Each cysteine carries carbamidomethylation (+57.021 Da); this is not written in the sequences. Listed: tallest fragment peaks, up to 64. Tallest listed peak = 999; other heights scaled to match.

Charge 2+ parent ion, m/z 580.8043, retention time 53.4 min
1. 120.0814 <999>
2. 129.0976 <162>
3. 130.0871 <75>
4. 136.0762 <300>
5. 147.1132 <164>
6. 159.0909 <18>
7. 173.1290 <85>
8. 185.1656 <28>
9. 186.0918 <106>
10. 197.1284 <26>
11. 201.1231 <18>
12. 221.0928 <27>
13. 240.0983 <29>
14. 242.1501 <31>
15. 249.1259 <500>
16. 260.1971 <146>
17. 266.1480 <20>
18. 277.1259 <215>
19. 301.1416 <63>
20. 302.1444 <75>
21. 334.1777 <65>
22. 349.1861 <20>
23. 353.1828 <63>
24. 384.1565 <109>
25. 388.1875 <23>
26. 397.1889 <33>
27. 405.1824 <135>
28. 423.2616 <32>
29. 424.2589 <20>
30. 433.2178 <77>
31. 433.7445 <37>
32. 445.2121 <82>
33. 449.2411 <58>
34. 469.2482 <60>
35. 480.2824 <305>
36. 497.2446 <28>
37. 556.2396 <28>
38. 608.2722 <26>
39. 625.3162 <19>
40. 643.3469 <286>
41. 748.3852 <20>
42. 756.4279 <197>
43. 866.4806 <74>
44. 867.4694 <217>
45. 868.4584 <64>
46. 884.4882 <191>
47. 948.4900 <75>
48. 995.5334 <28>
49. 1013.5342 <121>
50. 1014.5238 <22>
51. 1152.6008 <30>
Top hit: FEQLYGYLK 99%
PTMs: none | Error: +2.3 ppm | Bonds covered: 8 of 8 | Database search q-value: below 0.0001 | From protein: RepB, replication protein RepB (BruAb2_1139, Q576C6) | Residues: 251-259 | Protein's organism: Brucella abortus | Residues whose order the peaks leave open: none
What each peak is: 147.1132 (y1), 260.1971 (y2), 423.2616 (y3), 480.2824 (y4), 643.3469 (y5), 756.4279 (y6), 884.4882 (y7), 1013.5342 (y8), 405.1824 (b3), 130.0871 (y1-NH3), 867.4694 (y7-NH3), 249.1259 (a2), 221.0928 (YG internal), 242.1501 (QL internal), 334.1777 (LYG internal), 384.1565 (YGY internal), 497.2446 (LYGY internal), 120.0814 (imm(F)), 136.0762 (imm(Y))

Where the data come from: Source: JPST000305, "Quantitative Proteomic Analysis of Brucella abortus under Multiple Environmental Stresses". This sample is of Brucella abortus origin. Conditions of this sample: strain: 104-M; material: cells. Cleavage enzyme: trypsin. The experiment used Q Exactive as its mass spectrometer.